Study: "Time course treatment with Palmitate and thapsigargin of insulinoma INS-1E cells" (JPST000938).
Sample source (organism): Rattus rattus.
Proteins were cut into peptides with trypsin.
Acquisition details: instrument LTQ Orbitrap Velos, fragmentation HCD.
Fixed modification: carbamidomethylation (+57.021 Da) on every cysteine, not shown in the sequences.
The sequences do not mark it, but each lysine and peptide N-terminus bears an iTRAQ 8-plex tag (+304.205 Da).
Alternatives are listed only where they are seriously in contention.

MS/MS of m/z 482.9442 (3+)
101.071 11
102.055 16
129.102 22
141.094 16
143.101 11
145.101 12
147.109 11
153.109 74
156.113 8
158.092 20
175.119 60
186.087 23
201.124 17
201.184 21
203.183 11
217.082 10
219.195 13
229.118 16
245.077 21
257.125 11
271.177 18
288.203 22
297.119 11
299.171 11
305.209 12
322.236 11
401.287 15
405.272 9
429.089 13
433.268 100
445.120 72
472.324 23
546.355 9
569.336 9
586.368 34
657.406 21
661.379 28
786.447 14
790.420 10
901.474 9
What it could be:
  QLDEANALLR (prob. 0.99)
Modifications: only the fixed ones
Chemical formula: C55[13C]7H107N18[15N]O20
Calculated mass: 1445.8145 Da
Matched intensity: 64%
Cleavages seen: 9 of 9
Precursor neutral mass: 1445.811 Da
Order taken from the database: none
Ions assigned: b1 433.268, y1 175.119, y5 586.368, b3 661.379, int(AN) 186.087, y4 472.324, y2 288.203, y6 657.406, int(DE) 245.077, y1-NH3 158.092, y2-NH3 271.177, int(LD-CO) 201.124, Imm-E 102.055, int(LD) 229.118, y3 401.287, y7 786.447, tag ion 305.209, int(NAL) 299.171, int(ANA) 257.125, Imm-Q 101.071, int(DE-CO) 217.082, b4 790.420, a1 405.272, y5-NH3 569.336, y8 901.474, b2 546.355